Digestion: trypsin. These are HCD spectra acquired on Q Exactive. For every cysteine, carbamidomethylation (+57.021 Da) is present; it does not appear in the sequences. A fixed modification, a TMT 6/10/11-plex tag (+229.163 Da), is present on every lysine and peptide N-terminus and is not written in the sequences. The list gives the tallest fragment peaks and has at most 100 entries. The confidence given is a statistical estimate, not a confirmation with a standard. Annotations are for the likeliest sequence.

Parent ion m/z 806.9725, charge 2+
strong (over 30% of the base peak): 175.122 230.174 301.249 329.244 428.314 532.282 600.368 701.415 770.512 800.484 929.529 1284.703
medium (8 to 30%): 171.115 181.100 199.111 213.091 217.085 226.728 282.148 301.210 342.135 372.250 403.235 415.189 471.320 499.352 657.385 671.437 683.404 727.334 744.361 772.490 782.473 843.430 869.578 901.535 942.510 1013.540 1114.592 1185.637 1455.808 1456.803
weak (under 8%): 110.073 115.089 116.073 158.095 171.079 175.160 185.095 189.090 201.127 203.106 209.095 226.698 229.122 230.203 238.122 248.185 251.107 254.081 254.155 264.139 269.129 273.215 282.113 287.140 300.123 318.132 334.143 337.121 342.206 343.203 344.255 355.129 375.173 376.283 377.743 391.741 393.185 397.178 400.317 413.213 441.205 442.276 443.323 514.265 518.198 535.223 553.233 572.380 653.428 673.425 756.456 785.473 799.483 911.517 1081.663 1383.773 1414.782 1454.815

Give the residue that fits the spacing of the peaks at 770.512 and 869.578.
Measured gap 99.066 versus residue mass 99.068: a match to valine (V).

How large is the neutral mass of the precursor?
Neutral mass: 1611.930 Da; formula: (m/z − 1.00728) × 2.

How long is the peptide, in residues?
Number of residues: 13.

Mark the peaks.
  175.122 y1
  403.235 y3
  532.282 y4
  744.361 y6
  843.430 y7
  942.510 y8
  1013.540 y9
  1114.592 y10
  1185.637 y11
  1284.703 y12
  329.244 b1
  428.314 b2
  499.352 b3
  671.437 b5
  770.512 b6
  869.578 b7
  1081.663 b9
  158.095 y1-NH3
  287.140 y2-NH3
  514.265 y4-H2O
  727.334 y6-NH3
  413.213 y7-H2O++
  653.428 b5-H2O
  301.249 a1
  400.317 a2
  342.135 PDE internal
  343.203 VATA internal
  441.205 VPDE internal
  230.174 whole tag

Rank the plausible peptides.
VVATAVVPDEVER (secure)

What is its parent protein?
Molybdopterin biosynthesis protein CNX1 (CNX1, Q39054), residues 507 to 519; number of other genes with the same peptide: 2.